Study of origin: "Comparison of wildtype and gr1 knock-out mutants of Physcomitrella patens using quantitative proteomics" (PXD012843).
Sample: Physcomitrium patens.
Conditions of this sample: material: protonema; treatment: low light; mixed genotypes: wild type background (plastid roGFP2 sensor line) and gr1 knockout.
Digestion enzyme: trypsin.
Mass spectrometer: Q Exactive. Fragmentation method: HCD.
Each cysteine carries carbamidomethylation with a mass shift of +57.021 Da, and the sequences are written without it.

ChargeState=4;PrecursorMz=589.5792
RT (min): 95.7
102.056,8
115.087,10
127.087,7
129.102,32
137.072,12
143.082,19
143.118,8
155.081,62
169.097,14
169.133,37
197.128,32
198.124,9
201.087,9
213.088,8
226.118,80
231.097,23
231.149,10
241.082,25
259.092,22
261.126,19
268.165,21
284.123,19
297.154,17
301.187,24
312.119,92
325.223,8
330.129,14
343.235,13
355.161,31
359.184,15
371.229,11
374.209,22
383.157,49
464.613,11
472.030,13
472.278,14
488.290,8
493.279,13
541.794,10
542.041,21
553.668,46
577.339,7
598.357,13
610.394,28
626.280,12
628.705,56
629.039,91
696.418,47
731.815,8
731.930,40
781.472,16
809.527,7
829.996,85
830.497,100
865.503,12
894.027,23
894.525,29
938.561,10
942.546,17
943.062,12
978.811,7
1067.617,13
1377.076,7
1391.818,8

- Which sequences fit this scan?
  EEAAAPGAPVAPVKEEAKPVIGPK
Confidence in the match: 99%

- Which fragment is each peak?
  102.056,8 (a1)
115.087,10 (internal AA-CO)
127.087,7 (internal PG-CO)
129.102,32 (y1-H2O)
137.072,12 (unknown)
143.082,19 (internal AA)
143.118,8 (unknown)
155.081,62 (internal PG)
169.097,14 (internal AP)
169.133,37 (internal PV-CO)
197.128,32 (internal PV)
198.124,9 (unknown)
201.087,9 (internal EA)
213.088,8 (unknown)
226.118,80 (internal APG)
231.097,23 (a2)
231.149,10 (unknown)
241.082,25 (b2-H2O)
259.092,22 (b2)
261.126,19 (unknown)
268.165,21 (internal APV)
284.123,19 (unknown)
297.154,17 (internal AAPG)
301.187,24 (y3)
312.119,92 (b3-H2O)
325.223,8 (internal PVK)
330.129,14 (b3)
343.235,13 (unknown)
355.161,31 (unknown)
359.184,15 (unknown)
371.229,11 (unknown)
374.209,22 (unknown)
383.157,49 (b4-H2O)
464.613,11 (y13+++)
472.030,13 (unknown)
472.278,14 (unknown)
488.290,8 (y14+++)
493.279,13 (internal PGAPVA)
541.794,10 (unknown)
542.041,21 (unknown)
553.668,46 (y16+++)
577.339,7 (y17+++)
598.357,13 (y11++)
610.394,28 (y6)
626.280,12 (b7)
628.705,56 (y19+++)
629.039,91 (y19+++ isotope)
696.418,47 (y13++)
731.815,8 (unknown)
731.930,40 (y14++)
781.472,16 (y15++)
809.527,7 (y8)
829.996,85 (y16++)
830.497,100 (y16++ isotope)
865.503,12 (y17++)
894.027,23 (y18++)
894.525,29 (y18++ isotope)
938.561,10 (y9)
942.546,17 (y19++)
943.062,12 (unknown)
978.811,7 (unknown)
1067.617,13 (y10)
1377.076,7 (unknown)
1391.818,8 (y13)

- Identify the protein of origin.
  Uncharacterized protein (LOC112273668, A0A2K1ITG5), residues 110 to 133.

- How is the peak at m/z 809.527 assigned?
  You are looking at y8 at m/z 809.527, which corresponds to the last 8 residues (AKPVIGPK), charge 1+.